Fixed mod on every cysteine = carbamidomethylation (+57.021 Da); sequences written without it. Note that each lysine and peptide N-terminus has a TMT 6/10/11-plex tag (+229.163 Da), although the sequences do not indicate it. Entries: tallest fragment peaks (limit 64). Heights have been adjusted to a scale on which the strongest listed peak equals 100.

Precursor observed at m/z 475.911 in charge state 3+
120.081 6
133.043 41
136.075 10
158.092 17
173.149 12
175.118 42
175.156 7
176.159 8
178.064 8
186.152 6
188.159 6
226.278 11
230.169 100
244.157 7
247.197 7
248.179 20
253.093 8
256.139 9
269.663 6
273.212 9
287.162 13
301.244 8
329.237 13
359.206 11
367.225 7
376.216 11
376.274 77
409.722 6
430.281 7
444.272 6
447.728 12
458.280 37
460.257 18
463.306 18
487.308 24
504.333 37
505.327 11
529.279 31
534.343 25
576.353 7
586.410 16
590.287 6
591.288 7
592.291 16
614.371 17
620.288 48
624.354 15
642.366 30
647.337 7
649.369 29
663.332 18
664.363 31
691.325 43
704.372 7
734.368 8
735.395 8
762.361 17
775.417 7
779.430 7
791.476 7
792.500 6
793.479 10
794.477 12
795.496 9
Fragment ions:
376.27 → y1 +K
504.33 → y2 +Q
664.36 → y3 +C
735.40 → y4 +A
460.26 → b2 +ET
620.29 → b3 +C
691.33 → b4 +A
762.36 → b5 +A
487.31 → y2-NH3
244.16 → y2-NH3 2+
647.34 → y3-NH3
592.29 → a3
663.33 → a4
734.37 → a5
133.04 → immonium C(cam)
230.17 → intact tag
Sequence: ETCAACQK, probability 99%
PTMs: only the fixed ones
Theoretical neutral mass: 1424.7158 Da
Intensity explained: 46%
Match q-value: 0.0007
From protein: LIM domain-containing protein 2 (LIMD2, Q9BT23)
Order taken from the database: E1-T2

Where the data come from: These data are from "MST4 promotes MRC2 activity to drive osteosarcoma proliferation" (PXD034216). Derived from Homo sapiens. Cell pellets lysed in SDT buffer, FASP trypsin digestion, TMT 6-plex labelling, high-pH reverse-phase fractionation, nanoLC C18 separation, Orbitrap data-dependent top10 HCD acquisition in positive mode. Digestion: trypsin. These are HCD spectra acquired on Orbitrap Fusion.